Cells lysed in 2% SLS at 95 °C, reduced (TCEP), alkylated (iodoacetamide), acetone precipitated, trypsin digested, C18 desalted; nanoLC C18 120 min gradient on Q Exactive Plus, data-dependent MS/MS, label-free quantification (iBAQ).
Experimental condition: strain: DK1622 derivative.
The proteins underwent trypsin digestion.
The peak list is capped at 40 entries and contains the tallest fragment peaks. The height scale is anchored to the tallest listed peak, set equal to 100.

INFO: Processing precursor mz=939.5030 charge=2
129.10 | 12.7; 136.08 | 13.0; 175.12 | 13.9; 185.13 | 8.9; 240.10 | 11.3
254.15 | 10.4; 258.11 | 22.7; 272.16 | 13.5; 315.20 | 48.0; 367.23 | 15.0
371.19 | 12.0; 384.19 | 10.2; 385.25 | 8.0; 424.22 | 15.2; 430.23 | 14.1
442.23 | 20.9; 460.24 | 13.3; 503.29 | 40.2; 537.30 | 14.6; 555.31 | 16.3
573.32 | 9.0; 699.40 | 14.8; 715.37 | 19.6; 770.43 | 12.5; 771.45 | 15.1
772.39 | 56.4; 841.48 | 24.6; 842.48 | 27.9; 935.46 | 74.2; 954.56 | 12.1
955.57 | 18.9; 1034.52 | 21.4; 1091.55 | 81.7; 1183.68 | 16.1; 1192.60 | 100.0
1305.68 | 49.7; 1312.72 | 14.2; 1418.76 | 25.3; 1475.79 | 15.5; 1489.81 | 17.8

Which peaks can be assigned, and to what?
175.12 y(1) +R; 503.29 y(5); 715.37 y(7) +PD; 772.39 y(8) +G; 935.46 y(9) +Y; 1034.52 y(10) +V; 1091.55 y(11) +G; 1192.60 y(12) +T; 1305.68 y(13) +L; 1418.76 y(14) +L; 1489.81 y(15) +A; 460.24 b(5); 573.32 b(6) +L; 258.11 b(3)-18; 371.19 b(4)-18; 442.23 b(5)-18; 555.31 b(6)-18; 185.13 int. IA; 254.15 int. SIA-18; 272.16 int. SIA; 385.25 int. SIAL; 136.08 imm. Y

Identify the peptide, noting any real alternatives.
STSIALLTGVYGPDAGSIR (confidence 0.99)

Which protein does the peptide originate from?
ABC transporter, ATP-binding protein (MXAN_1377, Q1DCI9), residues 49 to 67.

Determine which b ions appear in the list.
b5 and b6.

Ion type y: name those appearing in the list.
y1, y5, y7, y8, y9, y10, y11, y12, y13, y14 and y15.